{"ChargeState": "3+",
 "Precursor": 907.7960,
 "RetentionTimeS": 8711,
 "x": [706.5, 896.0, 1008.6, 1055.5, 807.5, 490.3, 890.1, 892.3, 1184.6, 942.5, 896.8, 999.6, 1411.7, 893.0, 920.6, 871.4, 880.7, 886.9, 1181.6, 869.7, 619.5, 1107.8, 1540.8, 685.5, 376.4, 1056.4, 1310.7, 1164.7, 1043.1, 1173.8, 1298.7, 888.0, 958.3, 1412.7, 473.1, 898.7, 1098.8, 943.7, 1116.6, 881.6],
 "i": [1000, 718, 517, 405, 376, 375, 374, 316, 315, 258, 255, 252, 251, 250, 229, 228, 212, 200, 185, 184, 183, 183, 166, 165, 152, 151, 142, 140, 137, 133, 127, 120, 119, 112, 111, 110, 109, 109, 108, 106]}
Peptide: (tmt)-NNNIDAAIENIENM(ox)LTSENK(tmt), probability 99%
Modified residues: a TMT 6/10/11-plex tag on the N-terminus, oxidation on M14 and a TMT 6/10/11-plex tag on K20
Matched intensity: 70%
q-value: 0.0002
Organism: Homo sapiens
Precursor neutral mass: 2720.366 Da
Stretches of unproven order: N1-I4, D5-A6, N13-M14
Identified fragments:
ion	m/z
y1	376.4
y2	490.3
y3	619.5
b4	685.5
y4 or b11++	706.5
y5	807.5
b6	871.4
b14-H2O++	892.3
y6	920.6
b7	942.5
b15++	958.3
b16-H2O++	999.6
b16++	1008.6
b17-H2O++	1043.1
b8	1055.5
b8 13C	1056.4
b18-H2O++	1107.8
b18++	1116.6
b19-H2O++	1164.7
b19++	1173.8
y8	1181.6
b9	1184.6
b10	1298.7
y9	1310.7
b11	1411.7
b11 13C	1412.7
b12	1540.8

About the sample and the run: Source species: Homo sapiens. Digestion was done with trypsin. The spectra come from Orbitrap Fusion Lumos, and fragmentation was by CID. Expect fragment mass errors of up to 0.5 m/z.